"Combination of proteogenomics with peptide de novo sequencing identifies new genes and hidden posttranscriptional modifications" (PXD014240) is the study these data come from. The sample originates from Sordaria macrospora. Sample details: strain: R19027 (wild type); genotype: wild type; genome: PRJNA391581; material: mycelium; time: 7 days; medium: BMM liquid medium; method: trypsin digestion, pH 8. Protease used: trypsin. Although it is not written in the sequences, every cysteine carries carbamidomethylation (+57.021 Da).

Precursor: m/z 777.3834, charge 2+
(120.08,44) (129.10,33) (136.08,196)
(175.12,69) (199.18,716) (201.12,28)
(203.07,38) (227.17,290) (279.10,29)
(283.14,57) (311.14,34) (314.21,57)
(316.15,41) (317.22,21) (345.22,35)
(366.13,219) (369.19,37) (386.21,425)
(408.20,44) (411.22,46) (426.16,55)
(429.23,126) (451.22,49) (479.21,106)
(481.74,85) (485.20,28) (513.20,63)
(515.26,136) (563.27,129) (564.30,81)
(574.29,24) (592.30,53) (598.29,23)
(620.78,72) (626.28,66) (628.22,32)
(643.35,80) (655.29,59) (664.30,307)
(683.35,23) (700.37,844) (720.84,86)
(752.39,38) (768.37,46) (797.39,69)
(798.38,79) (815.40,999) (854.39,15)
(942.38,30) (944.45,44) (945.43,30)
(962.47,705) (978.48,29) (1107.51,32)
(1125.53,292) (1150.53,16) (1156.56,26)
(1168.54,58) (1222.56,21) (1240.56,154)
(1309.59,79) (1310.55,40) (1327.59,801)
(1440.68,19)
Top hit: LISDYFN[Deamidated]GKEPNR - 0.99
Formula: C69H104N18O23; Explained intensity: 94%; Bonds covered: 11 of 12; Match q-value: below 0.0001; Source protein: Heat shock protein 70 (SMACR_08900, A0A8S8ZGZ7); Location: 347-359; Organism: Sordaria macrospora; Order not fixed by the main ion series: P11-N12
What each peak is: 815.40 y7 | 700.37 y6 | 1327.59 y11 | 199.18 a2 | 962.47 y8 | 386.21 y3 | 664.30 y11++ | 1125.53 y9 | 227.17 b2 | 366.13 internal SDY | 136.08 imm. Y | 1240.56 y10 | 515.26 y4 | 563.27 y9++ | 429.23 b4 | 479.21 internal ISDY | 720.84 y12++ | 481.74 y8++ | 564.30 a5 | 643.35 y5 | 798.38 y7-NH3 | 620.78 y10++ | 175.12 y1 | 797.39 y7-H2O | 513.20 internal SDYF | 655.29 y11-H2O++ | 1168.54 b10 | 283.14 internal YF-CO | 314.21 b3 | 426.16 internal DYF | 592.30 b5 | 411.22 b4-H2O | 768.37 parent-H2O++ | 408.20 y7++ | 120.08 imm. F | 944.45 y8-H2O | 316.15 internal ISD | 1310.55 y11-NH3 | 203.07 internal SD | 369.19 y3-NH3 | 311.14 internal YF | 1107.51 y9-H2O | 945.43 y8-NH3 | 279.10 internal DY | 201.12 internal IS | 574.29 b5-H2O | 683.35 y6-NH3 | 1222.56 y10-H2O | 1440.68 y12 | 1150.53 b10-H2O | 854.39 b7